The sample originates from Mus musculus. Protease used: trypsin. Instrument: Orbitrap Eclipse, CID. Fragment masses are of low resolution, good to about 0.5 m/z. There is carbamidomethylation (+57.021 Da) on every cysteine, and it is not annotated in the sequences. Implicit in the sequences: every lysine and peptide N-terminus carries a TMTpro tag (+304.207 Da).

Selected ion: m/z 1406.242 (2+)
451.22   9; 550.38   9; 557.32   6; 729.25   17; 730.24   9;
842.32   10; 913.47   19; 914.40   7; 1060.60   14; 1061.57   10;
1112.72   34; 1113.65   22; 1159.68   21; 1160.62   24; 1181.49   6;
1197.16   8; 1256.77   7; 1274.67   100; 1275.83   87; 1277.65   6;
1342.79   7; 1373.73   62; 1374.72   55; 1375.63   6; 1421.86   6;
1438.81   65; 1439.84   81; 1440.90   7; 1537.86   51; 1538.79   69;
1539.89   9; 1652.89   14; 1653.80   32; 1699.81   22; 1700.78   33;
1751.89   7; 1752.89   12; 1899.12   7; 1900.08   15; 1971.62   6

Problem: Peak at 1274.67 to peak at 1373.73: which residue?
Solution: That is a gap of 99.06, so it matches valine (V) (residue mass 99.07).

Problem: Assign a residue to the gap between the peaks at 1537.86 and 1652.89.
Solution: Gap: 115.03 | Match: aspartate (D) | Residue mass: 115.03

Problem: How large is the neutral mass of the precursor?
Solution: In daltons, 2810.469, from (m/z − 1.00728) × 2.

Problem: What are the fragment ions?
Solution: 451.22 -> y1+, 550.38 -> y2+, 557.32 -> b2+, 729.25 -> b4+, 730.24 -> b4+ iso1, 842.32 -> b5+, 913.47 -> b6+, 914.40 -> b6+ iso1, 1060.60 -> b7+, 1061.57 -> b7+ iso1, 1112.72 -> y7+, 1113.65 -> y7+ iso1, 1159.68 -> b8+, 1256.77 -> b9-H2O+, 1274.67 -> b9+, 1275.83 -> b9+ iso1, 1373.73 -> b10+, 1374.72 -> b10+ iso1, 1421.86 -> y10-NH3+, 1438.81 -> y10+, 1537.86 -> y11+, 1652.89 -> y12+, 1699.81 -> b13+, 1751.89 -> y13+, 1899.12 -> y14+

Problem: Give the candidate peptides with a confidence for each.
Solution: DHGDLAFVDVPNDSSFQIVK (confidence 0.99)